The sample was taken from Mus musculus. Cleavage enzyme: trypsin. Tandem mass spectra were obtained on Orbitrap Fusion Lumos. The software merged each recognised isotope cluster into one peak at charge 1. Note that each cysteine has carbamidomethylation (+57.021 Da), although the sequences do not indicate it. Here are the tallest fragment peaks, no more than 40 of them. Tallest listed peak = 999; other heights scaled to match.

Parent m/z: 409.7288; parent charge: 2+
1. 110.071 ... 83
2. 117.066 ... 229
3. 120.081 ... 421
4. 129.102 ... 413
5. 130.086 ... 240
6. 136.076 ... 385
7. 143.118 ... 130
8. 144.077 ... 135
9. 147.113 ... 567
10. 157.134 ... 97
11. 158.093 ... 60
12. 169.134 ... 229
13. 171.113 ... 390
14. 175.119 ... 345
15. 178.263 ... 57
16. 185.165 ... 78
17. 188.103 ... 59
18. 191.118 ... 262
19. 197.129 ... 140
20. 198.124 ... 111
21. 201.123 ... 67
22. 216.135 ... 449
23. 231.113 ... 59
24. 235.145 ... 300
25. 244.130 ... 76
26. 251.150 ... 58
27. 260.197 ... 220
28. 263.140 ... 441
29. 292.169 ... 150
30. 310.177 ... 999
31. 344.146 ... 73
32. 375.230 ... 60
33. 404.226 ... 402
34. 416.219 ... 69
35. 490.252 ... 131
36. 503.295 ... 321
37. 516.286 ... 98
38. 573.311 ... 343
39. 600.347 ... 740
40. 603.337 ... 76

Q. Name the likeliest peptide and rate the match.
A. AFPVTQR
Probability correct: 98%

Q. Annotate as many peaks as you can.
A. 120.08 imm F | 158.09 y1-17 | 175.12 y1 | 191.12 a2 | 404.23 y3 | 503.30 y4 | 516.29 b5 | 600.35 y5